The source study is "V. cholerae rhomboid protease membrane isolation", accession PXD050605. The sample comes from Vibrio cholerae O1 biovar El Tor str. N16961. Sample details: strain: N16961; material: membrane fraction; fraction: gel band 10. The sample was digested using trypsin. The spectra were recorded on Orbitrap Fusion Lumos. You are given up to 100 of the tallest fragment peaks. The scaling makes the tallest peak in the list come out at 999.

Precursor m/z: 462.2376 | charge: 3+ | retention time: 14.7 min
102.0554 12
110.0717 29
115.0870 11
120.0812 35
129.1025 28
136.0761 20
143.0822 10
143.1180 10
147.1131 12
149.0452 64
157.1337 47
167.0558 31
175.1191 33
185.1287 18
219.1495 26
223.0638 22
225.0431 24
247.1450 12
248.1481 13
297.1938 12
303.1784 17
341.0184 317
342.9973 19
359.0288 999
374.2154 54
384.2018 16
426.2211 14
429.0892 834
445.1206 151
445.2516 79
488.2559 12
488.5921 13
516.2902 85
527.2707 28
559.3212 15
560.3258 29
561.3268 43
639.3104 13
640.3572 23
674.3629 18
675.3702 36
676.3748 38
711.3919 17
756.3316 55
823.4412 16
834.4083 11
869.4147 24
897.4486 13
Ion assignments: 175.1191 = y1; 303.1784 = y2; 374.2154 = y3; 445.2516 = y4; 516.2902 = y5; 247.1450 = b2; 384.2018 = b3; 756.3316 = b7; 869.4147 = b8; 219.1495 = a2; 102.0554 = immonium E; 110.0717 = immonium H; 120.0812 = immonium F
Possible identities:
  FVHGEEGLAAAQR (0.90)
Molecular formula: C60H93N19O19
Calculated mass: 1383.6895 Da
Precursor error: +1.1 ppm
Bonds covered: 8 of 12
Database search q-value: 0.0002
Species: Vibrio cholerae
Precursor neutral mass: 1383.691 Da
Order not shown by the fragments: F1-V2, G4-G7